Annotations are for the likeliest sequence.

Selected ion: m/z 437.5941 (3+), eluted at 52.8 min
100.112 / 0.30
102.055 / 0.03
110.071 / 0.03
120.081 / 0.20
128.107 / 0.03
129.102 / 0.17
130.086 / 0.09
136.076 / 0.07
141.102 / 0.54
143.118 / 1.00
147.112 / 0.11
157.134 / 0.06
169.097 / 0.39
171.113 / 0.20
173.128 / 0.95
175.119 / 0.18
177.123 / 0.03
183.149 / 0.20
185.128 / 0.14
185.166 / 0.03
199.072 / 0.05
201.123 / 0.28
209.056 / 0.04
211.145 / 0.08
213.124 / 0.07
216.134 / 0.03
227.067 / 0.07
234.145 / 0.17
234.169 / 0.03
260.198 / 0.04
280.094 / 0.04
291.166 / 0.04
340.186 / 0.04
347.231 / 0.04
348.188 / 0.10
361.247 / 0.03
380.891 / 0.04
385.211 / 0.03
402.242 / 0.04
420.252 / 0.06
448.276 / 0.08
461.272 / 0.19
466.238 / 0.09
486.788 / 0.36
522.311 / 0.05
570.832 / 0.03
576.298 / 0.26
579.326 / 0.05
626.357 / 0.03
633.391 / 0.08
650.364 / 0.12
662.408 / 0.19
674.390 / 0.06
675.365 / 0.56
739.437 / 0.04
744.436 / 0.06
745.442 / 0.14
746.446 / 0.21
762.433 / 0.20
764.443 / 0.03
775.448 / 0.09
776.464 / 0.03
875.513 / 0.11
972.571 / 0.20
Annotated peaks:
- 147.112: y1 +K
- 234.145: y2 +S
- 347.231: y3 +I
- 448.276: y4 +T
- 633.391: y5 +K[Carbamidomethyl]
- 762.433: y6 +E
- 875.513: y7 +I
- 972.571: y8 +P
- 486.788: y8(2+)
- 522.311: y9(2+) +A
- 570.832: y10(2+) +P
- 380.891: y10(3+)
- 171.113: b2 +GL
- 129.102: y1-H2O
- 130.086: y1-NH3
- 216.134: y2-H2O
- 744.436: y6-H2O
- 143.118: a2
- 340.186: internal PIE
- 739.437: internal PIEK[Carbamidomethyl]TI
- 102.055: E immonium
Assignment: GLPAPIEK[Carbamidomethyl]TISK, probable
Mods: carbamidomethylation on K8
Molecular formula: C59H103N15O18
Monoisotopic mass: 1309.7606 Da
Precursor error: -0.1 ppm
Backbone bonds with an ion: 10 of 11
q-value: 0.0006
Protein match: Immunoglobulin heavy constant gamma 2 (IGHG2, P01859)
Position in protein: 206-217
Species: Homo sapiens
Observed mass: 1309.760 Da
Order taken from the database: G1-L2

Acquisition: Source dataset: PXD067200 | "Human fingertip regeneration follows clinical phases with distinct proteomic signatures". Sampled organism(s): Homo sapiens. Wound fluid proteins separated by gel; gel regions excised, reduced, alkylated, in-gel trypsin digested; retention time peptide standards spiked; nano-LC with trap column, 90 min gradient; Q Exactive HF data-dependent acquisition, label-free. The sample: material: wound fluid; clinical group: fingertip amputation wound; treatment: silicone finger cap. Protease: trypsin. What were the spectra measured on? Q Exactive HF.